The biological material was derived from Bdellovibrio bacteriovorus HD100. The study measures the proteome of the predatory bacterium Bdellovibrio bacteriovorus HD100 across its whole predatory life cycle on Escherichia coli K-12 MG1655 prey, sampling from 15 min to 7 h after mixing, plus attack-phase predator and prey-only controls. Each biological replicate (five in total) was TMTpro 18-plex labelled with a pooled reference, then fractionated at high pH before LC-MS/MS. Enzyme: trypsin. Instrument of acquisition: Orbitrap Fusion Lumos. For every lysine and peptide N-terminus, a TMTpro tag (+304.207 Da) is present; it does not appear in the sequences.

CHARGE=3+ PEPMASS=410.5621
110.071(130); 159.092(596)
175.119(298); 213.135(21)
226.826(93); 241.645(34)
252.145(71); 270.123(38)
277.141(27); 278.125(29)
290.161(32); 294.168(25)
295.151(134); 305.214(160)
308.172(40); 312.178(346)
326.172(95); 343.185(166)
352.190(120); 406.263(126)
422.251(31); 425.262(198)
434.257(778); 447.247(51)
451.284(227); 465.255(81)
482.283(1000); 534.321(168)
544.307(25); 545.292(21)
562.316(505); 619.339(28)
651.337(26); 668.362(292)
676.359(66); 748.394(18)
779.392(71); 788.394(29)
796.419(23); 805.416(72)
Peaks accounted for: 175.119: y_1 +R, 312.178: y_2 +H, 425.262: y_3 +I, 213.135: y_3++, 482.283: y_4 +G, 241.645: y_4++, 668.362: y_5 +W, 796.419: y_6 +Q, 434.257: b_1 +E, 562.316: b_2 +Q, 748.394: b_3 +W, 805.416: b_4 +G, 294.168: y_2-H2O, 295.151: y_2-NH3, 465.255: y_4-NH3, 651.337: y_5-NH3, 326.172: y_5-NH3++, 779.392: y_6-NH3, 544.307: b_2-H2O, 545.292: b_2-NH3, 788.394: b_4-NH3, 406.263: a_1, 534.321: a_2, 308.172: internal GIH, 110.071: imm H, 159.092: imm W, 305.214: tag ion
Suggested sequence: EQWGIHR - confident, 99%
Modifications: only the fixed ones
Formula: C49[13C]7H85N15[15N]2O14
Precursor mass error: +0.6 ppm
Explained intensity: 84%
Cleavages seen: 6 of 6
Protein's organism: Bdellovibrio bacteriovorus
Observed mass: 1228.664 Da
Residues the ladder does not order: none